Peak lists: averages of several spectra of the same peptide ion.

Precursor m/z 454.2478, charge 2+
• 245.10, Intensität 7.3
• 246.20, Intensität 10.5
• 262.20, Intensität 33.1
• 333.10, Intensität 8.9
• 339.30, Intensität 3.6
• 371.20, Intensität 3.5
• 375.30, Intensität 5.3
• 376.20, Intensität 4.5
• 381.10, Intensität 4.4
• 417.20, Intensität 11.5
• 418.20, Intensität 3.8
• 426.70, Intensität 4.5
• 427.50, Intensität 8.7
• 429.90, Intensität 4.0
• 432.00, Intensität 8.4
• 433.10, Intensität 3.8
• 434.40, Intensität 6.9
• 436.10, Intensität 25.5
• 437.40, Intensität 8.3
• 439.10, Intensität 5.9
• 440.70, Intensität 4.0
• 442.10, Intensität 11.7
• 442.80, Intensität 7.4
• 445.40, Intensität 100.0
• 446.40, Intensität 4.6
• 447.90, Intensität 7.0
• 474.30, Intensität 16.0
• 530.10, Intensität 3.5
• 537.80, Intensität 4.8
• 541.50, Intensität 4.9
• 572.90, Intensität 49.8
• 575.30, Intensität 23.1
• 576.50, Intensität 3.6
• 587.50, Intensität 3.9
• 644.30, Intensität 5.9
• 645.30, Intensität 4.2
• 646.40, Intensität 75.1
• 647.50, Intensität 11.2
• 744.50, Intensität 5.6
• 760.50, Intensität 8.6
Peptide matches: {"FNATVEVK": 0.99}
Modified residues: none; Elemental formula: C41H66N10O13; Theoretical neutral mass: 906.4811 Da; From protein: Probable proline--tRNA ligase, mitochondrial (SPBC24C6.03, O74765); Organism: Schizosaccharomyces pombe
Explained peaks:
245.10: b2-NH3+
246.20: y2+
262.20: b2+
333.10: b3+
375.30: y3+
417.20: b4-NH3+
418.20: b4-NH3+ isotope
434.40: b4+
445.40: prec-H2O++
474.30: y4+
575.30: y5+
644.30: b6-H2O+
646.40: y6+
647.50: y6+ isotope
744.50: b7-NH3+
760.50: y7+

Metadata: The sample is from Schizosaccharomyces pombe. Precursors were fragmented using CID. Expect fragment mass errors of up to 0.5 m/z.